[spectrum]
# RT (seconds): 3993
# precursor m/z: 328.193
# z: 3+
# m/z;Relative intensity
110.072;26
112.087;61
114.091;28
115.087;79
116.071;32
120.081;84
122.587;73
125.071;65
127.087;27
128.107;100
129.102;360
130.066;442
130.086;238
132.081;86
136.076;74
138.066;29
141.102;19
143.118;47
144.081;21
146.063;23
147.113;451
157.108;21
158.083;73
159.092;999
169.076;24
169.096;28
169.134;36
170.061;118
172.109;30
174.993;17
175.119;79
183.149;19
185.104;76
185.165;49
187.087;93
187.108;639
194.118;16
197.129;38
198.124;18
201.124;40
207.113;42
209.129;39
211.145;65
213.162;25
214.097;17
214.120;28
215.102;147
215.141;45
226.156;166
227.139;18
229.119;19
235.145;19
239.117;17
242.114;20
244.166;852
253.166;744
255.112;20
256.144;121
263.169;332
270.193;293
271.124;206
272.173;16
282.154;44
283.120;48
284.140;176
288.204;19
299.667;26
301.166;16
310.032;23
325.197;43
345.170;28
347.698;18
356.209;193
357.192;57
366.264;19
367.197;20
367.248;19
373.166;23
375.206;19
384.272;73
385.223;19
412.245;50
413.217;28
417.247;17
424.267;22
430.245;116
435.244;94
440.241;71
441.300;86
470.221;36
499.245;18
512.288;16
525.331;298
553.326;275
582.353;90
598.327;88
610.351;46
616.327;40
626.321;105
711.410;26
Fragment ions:
  112.087 Imm-R-17
  122.587 y2^2
  127.087 b2-17^2
  129.102 y1-18
  130.086 y1-17
  147.113 y1
  159.092 Imm-W
  175.119 b3-18^2
  207.113 y3-17^2
  226.156 y2-18
  227.139 y2-17
  244.166 y2
  253.166 b2-17
  256.144 internal-PW-28
  270.193 b2
  284.140 internal-PW
  345.170 internal-WW-28
  357.192 y5^2
  367.248 b3
  373.166 internal-WW
  413.217 y3-17
  430.245 y3
  435.244 y6^2
  440.241 internal-RPW
  470.221 internal-PWW
  525.331 a4
  553.326 b4
  616.327 y4
  626.321 internal-RPWW
Proposed sequence: LRPWWPK
Match probability: 0.99
Close rivals: none
Calculated mass: 981.5549 Da
Protein's organism: Bombyx mori
Observed mass: 981.557 Da

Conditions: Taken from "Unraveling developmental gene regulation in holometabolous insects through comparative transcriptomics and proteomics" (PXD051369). Sample origin: Bombyx mori. The proteins had been digested by trypsin. MS2 spectra: HCD, acquired on Orbitrap Exploris 480.